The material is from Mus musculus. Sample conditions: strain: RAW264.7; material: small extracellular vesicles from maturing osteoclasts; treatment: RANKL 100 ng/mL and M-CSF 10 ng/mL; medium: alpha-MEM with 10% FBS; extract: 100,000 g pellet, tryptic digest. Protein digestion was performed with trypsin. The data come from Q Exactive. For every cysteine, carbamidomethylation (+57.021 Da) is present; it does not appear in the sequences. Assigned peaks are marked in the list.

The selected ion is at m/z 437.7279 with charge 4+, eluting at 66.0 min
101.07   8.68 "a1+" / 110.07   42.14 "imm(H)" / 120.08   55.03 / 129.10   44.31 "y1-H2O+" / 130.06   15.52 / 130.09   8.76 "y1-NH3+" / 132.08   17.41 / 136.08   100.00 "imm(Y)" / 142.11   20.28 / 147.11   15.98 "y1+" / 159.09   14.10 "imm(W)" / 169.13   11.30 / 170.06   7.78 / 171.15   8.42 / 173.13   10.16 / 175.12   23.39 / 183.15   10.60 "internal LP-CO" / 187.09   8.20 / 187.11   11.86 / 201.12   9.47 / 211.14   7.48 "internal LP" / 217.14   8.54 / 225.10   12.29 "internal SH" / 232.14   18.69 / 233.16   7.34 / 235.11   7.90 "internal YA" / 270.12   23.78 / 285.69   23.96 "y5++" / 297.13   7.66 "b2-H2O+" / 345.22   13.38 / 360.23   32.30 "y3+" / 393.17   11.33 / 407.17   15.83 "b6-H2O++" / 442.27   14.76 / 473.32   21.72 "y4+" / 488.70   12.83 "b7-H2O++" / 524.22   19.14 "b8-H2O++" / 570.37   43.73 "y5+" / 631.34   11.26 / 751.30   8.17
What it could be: {"QWYESHYALPLGRK": "good"}
Formula: C82H118N22O21 | Backbone bonds with an ion: 4 of 13 | From protein: Small ribosomal subunit protein eS8 (Rps8, P62242) | Position in protein: 111-124 | Order not shown by the fragments: Q1-L9, G12-R13